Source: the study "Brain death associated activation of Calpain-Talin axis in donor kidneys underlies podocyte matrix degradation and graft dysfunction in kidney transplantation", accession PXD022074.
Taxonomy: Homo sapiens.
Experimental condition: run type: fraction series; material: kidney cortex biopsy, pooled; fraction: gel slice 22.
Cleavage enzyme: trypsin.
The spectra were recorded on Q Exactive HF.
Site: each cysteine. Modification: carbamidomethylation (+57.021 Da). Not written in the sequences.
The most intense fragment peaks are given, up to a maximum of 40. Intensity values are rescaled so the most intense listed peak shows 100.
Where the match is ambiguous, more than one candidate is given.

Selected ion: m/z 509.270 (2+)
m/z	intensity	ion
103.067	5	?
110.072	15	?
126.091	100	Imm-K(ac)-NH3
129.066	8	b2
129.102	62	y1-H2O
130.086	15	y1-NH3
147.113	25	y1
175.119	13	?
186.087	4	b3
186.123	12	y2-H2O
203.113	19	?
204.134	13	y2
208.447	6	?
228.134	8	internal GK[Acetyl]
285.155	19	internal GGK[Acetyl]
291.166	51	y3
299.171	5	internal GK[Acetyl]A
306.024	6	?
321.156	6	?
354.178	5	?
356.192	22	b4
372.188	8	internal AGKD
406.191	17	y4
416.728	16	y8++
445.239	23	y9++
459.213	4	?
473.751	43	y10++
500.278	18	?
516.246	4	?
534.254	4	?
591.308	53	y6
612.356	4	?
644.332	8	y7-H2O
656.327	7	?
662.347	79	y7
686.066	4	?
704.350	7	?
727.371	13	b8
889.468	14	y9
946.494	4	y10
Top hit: AGGK[Acetyl]AGKDSGK
Estimated probability: 0.99
Backbone bonds with an ion: 9 of 10
Neutral mass: 1016.525 Da